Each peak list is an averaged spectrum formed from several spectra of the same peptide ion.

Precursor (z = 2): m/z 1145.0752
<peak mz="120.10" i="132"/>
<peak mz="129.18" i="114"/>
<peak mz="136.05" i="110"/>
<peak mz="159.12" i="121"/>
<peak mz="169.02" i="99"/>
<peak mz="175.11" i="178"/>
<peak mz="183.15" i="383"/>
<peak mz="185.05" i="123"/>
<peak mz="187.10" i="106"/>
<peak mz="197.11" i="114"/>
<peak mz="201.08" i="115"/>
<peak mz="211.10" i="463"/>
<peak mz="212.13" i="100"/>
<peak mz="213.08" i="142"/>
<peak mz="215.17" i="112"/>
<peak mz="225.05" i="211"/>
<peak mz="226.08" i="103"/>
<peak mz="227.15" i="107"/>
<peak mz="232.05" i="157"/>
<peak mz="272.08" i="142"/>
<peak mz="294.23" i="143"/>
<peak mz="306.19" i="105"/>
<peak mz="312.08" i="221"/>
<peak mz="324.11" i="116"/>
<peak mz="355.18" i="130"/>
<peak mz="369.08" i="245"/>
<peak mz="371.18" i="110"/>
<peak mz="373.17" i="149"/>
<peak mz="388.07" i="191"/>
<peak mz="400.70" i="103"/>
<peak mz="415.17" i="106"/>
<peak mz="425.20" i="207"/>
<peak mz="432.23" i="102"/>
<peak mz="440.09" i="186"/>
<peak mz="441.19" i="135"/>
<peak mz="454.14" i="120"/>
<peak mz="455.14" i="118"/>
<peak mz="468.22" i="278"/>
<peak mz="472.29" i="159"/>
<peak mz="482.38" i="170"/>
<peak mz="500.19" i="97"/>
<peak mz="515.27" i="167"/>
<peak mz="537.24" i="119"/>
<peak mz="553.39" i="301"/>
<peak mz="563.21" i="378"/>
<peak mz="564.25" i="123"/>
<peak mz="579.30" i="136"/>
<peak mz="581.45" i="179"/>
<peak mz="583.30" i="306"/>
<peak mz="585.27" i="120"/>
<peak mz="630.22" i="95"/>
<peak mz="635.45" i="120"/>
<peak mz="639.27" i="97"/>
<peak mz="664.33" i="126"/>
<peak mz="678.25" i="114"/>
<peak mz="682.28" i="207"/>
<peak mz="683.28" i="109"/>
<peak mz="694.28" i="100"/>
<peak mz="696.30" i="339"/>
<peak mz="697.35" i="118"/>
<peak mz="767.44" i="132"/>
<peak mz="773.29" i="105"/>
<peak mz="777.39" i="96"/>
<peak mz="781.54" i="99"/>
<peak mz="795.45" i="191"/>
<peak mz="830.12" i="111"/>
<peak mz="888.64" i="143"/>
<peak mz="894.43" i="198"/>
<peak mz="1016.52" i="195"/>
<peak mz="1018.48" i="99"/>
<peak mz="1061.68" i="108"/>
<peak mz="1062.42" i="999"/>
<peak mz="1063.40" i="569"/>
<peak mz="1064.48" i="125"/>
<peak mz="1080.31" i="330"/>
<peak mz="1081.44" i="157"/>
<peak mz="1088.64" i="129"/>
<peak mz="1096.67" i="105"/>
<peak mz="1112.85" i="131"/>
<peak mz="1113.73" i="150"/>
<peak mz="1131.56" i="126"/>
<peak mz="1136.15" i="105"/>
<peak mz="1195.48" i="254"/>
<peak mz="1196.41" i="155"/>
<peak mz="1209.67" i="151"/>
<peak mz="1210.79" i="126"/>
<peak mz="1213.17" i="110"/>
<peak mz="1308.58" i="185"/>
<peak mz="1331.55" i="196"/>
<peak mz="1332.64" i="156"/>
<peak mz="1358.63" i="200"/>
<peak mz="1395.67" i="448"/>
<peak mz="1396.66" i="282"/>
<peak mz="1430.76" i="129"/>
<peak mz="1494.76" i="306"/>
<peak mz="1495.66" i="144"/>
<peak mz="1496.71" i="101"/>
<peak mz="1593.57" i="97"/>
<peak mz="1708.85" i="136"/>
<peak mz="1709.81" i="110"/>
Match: LPLTGVDVVSLDWTVDM(ox)AEGR (high)
Molecular formula: C100H161N25O34S
Calculated mass: 2288.1358 Da
Explained intensity: 52%
Backbone bonds with an ion: 16 of 20
From protein: Uroporphyrinogen decarboxylase, chloroplastic (LES22, O81220)
Species: Zea mays
Order not fixed by the main ion series: V9-S10, W13-V15, A18-E19
Peak annotations:
175.11,y1
232.05,y2
432.23,y4
579.30,y5
694.28,y6
1080.31,y9
1195.48,y10
1308.58,y11
1494.76,y13
1593.57,y14
1708.85,y15
1088.64,y20^2+
211.10,b2
324.11,b3
425.20,b4
482.38,b5
581.45,b6
696.30,b7
795.45,b8
1209.67,b12
415.17,y4-17
1062.42,y9-18
306.19,b3-18
563.21,b6-18
678.25,b7-18
777.39,b8-18
183.15,a2
553.39,a6
767.44,a8
894.43,y8 or b9
1395.67,y12 or b13
1136.15,precursor-18^2+
159.12,imm(W)
564.25,b6-18 iso1
697.35,b7 iso1
1063.40,y9-18 iso1
1081.44,y9 iso1
1196.41,y10 iso1
1210.79,b12 iso1
1495.66,y13 iso1
1709.81,y15 iso1

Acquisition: The sample derives from Zea mays. Fragmentation = HCD. Low-resolution MS/MS; allow 0.5 m/z on fragment masses.